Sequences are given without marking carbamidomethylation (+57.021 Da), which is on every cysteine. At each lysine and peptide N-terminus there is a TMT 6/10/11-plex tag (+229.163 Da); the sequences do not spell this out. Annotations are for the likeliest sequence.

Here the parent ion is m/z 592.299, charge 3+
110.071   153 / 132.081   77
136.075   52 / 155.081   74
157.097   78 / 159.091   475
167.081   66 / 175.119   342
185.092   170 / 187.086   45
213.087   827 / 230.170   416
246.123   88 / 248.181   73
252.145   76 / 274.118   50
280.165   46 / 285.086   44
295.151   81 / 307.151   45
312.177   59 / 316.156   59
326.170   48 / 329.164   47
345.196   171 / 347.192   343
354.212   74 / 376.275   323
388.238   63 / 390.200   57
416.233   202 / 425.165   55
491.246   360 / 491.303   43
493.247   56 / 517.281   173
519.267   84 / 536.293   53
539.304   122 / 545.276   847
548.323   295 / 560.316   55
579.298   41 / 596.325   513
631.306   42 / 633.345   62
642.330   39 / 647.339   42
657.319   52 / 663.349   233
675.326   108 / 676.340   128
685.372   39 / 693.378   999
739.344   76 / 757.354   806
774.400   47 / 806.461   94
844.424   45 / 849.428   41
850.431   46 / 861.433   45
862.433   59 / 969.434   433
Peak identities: 175.119 y1+, 312.177 y2+, 539.304 y5+, 596.325 y6+, 693.378 y7+, 347.192 y7++, 806.461 y8+, 345.196 b1+, 416.233 b2+, 545.276 b3+, 642.330 b4+, 757.354 b5+, 969.434 b7+, 295.151 y2-NH3+, 579.298 y6-NH3+, 739.344 b5-H2O+, 388.238 a2+, 517.281 a3+, 155.081 PG internal, 185.092 PD-CO internal, 213.087 PD internal, 326.170 PDL internal, 425.165 PDPD internal, 519.267 PGGGLH internal, 110.071 H immonium, 230.170 whole tag
Likeliest peptide: DAEPDPDLPGGGLHR, 0.99
Modifications: only the fixed ones
Intensity explained: 67%
Bond coverage: 11 of 14
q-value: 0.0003
Observed mass: 1773.875 Da

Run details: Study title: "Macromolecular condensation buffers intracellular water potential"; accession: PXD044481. The specimen is from Mus musculus. Sample conditions: material: primary lung fibroblasts; tmt channels: control, hypoosmotic, hyperosmotic, low temperature, high temperature (duplicates) mixed in one run. Enzyme used for proteolysis: trypsin. Which instrument and fragmentation? Q Exactive and HCD.